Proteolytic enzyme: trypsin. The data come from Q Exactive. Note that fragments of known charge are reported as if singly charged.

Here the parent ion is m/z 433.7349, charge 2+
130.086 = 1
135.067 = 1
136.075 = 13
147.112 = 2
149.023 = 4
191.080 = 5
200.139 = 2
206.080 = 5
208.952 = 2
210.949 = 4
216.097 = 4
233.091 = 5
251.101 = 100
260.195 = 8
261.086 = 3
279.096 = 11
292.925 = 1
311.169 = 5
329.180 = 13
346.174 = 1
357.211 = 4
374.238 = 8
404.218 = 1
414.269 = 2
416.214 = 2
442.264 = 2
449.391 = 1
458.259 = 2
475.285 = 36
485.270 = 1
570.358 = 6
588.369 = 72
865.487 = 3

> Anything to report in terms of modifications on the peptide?
None to report.

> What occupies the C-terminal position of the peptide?
K = lysine.

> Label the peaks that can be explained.
147.112 y1, 260.195 y2, 374.238 y3, 475.285 y4, 588.369 y5, 279.096 b2, 130.086 y1-NH3, 357.211 y3-NH3, 458.259 y4-NH3, 570.358 y5-H2O, 261.086 b2-H2O, 251.101 a2, 216.097 int(TN), 311.169 int(LTN-H2O), 329.180 int(LTN), 442.264 int(LTNL), 136.075 imm. Y

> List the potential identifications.
DYLTNLK
Posterior probability: 99%

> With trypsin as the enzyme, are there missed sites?
It has none.